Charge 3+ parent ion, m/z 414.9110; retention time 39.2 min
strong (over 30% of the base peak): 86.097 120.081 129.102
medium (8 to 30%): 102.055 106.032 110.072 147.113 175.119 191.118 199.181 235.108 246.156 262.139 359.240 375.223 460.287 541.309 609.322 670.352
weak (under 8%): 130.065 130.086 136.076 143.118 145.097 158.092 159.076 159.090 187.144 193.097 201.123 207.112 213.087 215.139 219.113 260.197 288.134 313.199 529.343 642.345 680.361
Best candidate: (+57.02)-RVLDELTLAR
How sure: 0.70
Close rivals: none of these, probability 0.30
Observed mass: 1241.711 Da
Labelled peaks: 86.10 = L/I immonium, 102.06 = E immonium, 158.09 = y1-NH3, 175.12 = y1, 246.16 = y2, 313.20 = b2, 359.24 = y3, 460.29 = y4, 541.31 = b4, 670.35 = b5

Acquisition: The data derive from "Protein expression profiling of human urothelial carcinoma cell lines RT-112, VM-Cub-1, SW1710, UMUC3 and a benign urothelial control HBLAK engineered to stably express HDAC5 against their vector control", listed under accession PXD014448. This one is from Homo sapiens. The sample: strain: HBLAK; material: cultured cells; genotype: empty vector control; health: benign urothelial; medium: CnT-Prime epithelial culture medium. Digestion: trypsin. The measurements used Q Exactive as the mass spectrometer and HCD for fragmentation.